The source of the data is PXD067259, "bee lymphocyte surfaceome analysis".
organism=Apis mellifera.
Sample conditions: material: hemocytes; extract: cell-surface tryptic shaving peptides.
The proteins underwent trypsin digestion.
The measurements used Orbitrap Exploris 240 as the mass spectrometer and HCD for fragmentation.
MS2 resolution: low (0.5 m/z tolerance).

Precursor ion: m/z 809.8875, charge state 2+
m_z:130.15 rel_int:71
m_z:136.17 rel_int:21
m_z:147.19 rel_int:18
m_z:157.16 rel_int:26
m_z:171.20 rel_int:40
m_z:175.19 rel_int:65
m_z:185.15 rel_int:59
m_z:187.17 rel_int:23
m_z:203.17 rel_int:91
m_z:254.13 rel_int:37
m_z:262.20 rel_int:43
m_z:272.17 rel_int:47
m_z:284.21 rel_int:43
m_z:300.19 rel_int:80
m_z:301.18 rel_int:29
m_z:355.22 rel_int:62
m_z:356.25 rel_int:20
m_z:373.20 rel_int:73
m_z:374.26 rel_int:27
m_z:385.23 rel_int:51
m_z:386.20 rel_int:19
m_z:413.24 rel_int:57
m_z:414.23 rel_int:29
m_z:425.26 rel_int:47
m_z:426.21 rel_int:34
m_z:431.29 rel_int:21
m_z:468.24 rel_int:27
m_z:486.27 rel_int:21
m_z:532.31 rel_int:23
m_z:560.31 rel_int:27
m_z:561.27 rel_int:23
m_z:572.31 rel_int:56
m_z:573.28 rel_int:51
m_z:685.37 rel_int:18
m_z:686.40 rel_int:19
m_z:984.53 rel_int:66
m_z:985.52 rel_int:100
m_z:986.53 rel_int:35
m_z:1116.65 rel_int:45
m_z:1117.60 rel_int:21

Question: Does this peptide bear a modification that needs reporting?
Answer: The answer is no.

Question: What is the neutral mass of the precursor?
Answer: In daltons, 1617.760, from (m/z − 1.00728) × 2.

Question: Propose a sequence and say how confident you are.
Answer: TTSTIMPSDIFYDK - 0.99

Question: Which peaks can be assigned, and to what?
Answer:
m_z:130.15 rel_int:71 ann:y1-NH3+
m_z:136.17 rel_int:21 ann:imm. Y
m_z:147.19 rel_int:18 ann:y1+
m_z:157.16 rel_int:26 ann:?
m_z:171.20 rel_int:40 ann:?
m_z:175.19 rel_int:65 ann:a2+
m_z:185.15 rel_int:59 ann:b2-H2O+
m_z:187.17 rel_int:23 ann:?
m_z:203.17 rel_int:91 ann:b2+
m_z:254.13 rel_int:37 ann:?
m_z:262.20 rel_int:43 ann:y2+ or a3+
m_z:272.17 rel_int:47 ann:b3-H2O+
m_z:284.21 rel_int:43 ann:?
m_z:300.19 rel_int:80 ann:?
m_z:301.18 rel_int:29 ann:?
m_z:355.22 rel_int:62 ann:?
m_z:356.25 rel_int:20 ann:?
m_z:373.20 rel_int:73 ann:b4-H2O+
m_z:374.26 rel_int:27 ann:?
m_z:385.23 rel_int:51 ann:?
m_z:386.20 rel_int:19 ann:?
m_z:413.24 rel_int:57 ann:?
m_z:414.23 rel_int:29 ann:?
m_z:425.26 rel_int:47 ann:y3+
m_z:426.21 rel_int:34 ann:?
m_z:431.29 rel_int:21 ann:?
m_z:468.24 rel_int:27 ann:?
m_z:486.27 rel_int:21 ann:b5-H2O+
m_z:532.31 rel_int:23 ann:?
m_z:560.31 rel_int:27 ann:?
m_z:561.27 rel_int:23 ann:?
m_z:572.31 rel_int:56 ann:y4+
m_z:573.28 rel_int:51 ann:?
m_z:685.37 rel_int:18 ann:y5+
m_z:686.40 rel_int:19 ann:?
m_z:984.53 rel_int:66 ann:y8+
m_z:985.52 rel_int:100 ann:?
m_z:986.53 rel_int:35 ann:?
m_z:1116.65 rel_int:45 ann:?
m_z:1117.60 rel_int:21 ann:?